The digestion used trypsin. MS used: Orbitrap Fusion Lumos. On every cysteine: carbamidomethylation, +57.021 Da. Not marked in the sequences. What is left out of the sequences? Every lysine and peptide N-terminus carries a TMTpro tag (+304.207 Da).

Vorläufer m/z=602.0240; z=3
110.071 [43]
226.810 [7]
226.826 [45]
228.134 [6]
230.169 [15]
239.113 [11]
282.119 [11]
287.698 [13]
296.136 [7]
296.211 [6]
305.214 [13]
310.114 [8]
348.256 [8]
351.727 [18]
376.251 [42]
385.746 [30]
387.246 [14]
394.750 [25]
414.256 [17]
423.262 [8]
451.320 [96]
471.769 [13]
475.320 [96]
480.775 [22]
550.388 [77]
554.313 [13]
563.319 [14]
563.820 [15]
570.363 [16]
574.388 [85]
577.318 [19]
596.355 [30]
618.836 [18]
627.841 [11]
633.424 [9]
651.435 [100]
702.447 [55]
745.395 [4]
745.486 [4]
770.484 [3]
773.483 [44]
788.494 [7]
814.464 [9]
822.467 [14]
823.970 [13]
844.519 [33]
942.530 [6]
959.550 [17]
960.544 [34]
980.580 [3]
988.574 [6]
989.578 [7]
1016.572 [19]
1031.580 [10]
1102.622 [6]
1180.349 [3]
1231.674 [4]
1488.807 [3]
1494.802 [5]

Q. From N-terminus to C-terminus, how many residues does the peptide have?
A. Residue count: 12.

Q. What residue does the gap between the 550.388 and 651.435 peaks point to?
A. Here the gap is 101.047, a match for threonine (T) with its residue mass of 101.048.

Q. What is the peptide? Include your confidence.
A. AVVQAAN[+0.9840]GHTVK (confident)

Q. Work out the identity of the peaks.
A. 651.435 y(3)+, 475.320 b(2)+, 451.320 y(1)+, 574.388 b(3)+, 550.388 y(2)+, 702.447 b(4)+, 773.483 b(5)+, 110.071 Imm-H, 376.251 b(1)+, 960.544 y(6)+, 844.519 b(6)+, 385.746 y(4)-H2O++, 394.750 y(4)++, 480.775 y(6)++, 577.318 b(9)++, 1016.572 b(8)+, 618.836 b(10)-H2O++, 959.550 b(7)+, 414.256 y(5)-H2O++, 305.214 whole tag, 471.769 y(6)-H2O++, 627.841 b(10)++, 239.113 int. HT, 1031.580 y(7)+, 633.424 y(3)-H2O+, 423.262 y(5)++, 310.114 int. N[+0.9840]GH, 348.256 a(1)+, 296.136 int. GHT, 788.494 y(4)+, 989.578 a(8)+ isotope, 228.134 int. VQ, 1102.622 y(8)+, 988.574 a(8)+, 745.486 a(5)+, 770.484 y(4)-H2O+

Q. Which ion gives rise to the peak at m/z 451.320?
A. m/z 451.320 is y(1)+: the last residue (K), charge 1+.

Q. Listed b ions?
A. b1, b2, b3, b4, b5, b6, b7, b8, b9 and b10.